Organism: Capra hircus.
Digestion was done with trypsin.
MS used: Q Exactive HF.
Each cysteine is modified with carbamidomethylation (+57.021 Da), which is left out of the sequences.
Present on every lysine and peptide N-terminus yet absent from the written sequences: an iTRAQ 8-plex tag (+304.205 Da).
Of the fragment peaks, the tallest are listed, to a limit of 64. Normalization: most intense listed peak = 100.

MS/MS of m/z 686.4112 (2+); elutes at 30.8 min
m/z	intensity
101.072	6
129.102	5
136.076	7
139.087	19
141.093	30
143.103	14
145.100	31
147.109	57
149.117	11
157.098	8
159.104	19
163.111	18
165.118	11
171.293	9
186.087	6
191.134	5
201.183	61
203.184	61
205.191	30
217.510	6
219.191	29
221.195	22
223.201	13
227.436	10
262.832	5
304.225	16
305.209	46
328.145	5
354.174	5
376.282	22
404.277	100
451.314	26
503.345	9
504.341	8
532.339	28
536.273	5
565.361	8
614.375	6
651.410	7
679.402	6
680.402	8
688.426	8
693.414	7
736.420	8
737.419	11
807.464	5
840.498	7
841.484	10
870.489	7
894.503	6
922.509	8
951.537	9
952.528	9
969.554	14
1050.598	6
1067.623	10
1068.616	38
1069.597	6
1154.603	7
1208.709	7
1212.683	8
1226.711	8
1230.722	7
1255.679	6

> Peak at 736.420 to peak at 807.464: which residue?
The difference is 71.044, which corresponds to alanine (A), residue mass 71.037.

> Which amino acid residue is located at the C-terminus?
That is lysine (K).

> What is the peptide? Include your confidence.
VQFGANK (confidence 0.98)

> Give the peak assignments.
101.072: immonium Q, 305.209: cleaved tag, 376.282: a1, 404.277: b1, 451.314: y1, 504.341: a2, 532.339: b2, 565.361: y2, 651.410: a3, 679.402: b3, 693.414: y4, 736.420: b4, 807.464: b5, 840.498: y5, 951.537: y6-17

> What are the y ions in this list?
y1, y2, y4 and y5.